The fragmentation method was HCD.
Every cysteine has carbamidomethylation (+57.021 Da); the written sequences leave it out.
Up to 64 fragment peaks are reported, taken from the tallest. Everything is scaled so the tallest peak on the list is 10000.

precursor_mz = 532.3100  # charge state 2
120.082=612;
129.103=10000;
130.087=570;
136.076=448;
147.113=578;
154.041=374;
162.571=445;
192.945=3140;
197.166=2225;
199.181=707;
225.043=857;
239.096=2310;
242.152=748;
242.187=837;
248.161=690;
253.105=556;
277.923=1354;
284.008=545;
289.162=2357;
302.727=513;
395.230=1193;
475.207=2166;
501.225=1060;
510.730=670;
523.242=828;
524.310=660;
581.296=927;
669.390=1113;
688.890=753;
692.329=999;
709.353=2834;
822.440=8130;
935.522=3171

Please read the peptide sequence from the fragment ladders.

Precursor m/z 532.3100 at 2+ works out to 1062.605 Da neutral mass.

For the y series, read from the C-terminus and start from water plus a proton (19.018):
y1 147.113: +128.095 = K
y2 248.161: +101.048 = T
y3 395.230: +147.069 = F
y(n) 581.296: +186.066 = a gap (could be W, or A + D, or E + G, in either order)
y(n) 709.353: +128.057 = Q
y(n) 822.440: +113.087 = L/I
y(n) 935.522: +113.082 = L/I
From the end of the y ladder to the whole peptide (MH+): 128.09 = K

Reading the b ions from the N-terminus, with a proton (1.007) as the start:
b2 242.187: +241.180 = a gap (could be K + L/I, in either order)
b(n) 669.390: +427.203 = an unresolved gap
Beyond the last b ion, up to the whole peptide (MH+, less water): 376.21 = an unresolved gap

Partial sequence: KLLQ(186.066 Da)FTK. Mass does not tell L from I, so L stands for either.

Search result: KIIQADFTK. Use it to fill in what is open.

AD accounts for the 186.066 gap (calc. 186.064).
The whole peptide comes to 1062.607 Da, against 1062.605 measured.

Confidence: 0.90
Peak identities: 120.082 imm(F), 129.103 y1-H2O, 130.087 y1-NH3, 147.113 y1, 242.187 b2, 248.161 y2, 395.230 y3, 581.296 y5, 669.390 b6, 692.329 y6-NH3, 709.353 y6, 822.440 y7, 935.522 y8